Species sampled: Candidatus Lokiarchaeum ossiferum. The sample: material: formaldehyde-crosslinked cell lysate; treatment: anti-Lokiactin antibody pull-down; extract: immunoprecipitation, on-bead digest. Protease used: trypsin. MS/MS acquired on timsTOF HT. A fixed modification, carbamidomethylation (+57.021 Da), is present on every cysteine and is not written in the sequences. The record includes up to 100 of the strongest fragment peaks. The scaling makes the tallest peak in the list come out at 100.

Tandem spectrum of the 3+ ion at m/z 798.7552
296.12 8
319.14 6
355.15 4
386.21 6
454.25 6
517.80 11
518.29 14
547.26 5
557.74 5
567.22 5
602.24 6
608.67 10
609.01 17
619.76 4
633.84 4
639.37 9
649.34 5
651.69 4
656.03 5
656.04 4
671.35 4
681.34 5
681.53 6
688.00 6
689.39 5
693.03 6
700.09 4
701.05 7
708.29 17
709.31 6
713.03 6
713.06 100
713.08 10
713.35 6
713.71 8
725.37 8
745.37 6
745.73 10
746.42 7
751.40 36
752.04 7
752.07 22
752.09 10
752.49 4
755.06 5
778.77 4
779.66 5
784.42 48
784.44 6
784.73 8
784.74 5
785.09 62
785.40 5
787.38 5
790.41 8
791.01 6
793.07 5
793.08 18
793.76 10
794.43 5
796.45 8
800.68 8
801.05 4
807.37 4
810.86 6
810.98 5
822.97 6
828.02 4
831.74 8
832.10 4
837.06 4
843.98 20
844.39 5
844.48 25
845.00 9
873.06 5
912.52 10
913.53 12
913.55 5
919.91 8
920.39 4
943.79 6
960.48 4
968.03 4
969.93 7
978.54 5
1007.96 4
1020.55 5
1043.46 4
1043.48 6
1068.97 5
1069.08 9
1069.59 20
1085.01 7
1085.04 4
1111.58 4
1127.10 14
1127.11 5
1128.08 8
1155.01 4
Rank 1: [+43.0058]-VDPSEHPVLLTEAPLNPRPNR (35%); none of these (65%)
Measured neutral mass: 2393.244 Da
Assignments: 386.21 -> y3; 517.80 -> y9²⁺; 639.37 -> y5; 689.39 -> y12²⁺; 708.29 -> b6; 713.06 -> y19³⁺; 751.40 -> y20³⁺; 793.08 -> precursor-NH3³⁺; 843.98 -> y15²⁺; 844.48 -> y15²⁺ isotope; 912.52 -> y16²⁺; 968.03 -> y17-H2O²⁺; 1020.55 -> y18²⁺; 1069.08 -> y19²⁺; 1069.59 -> y19²⁺ isotope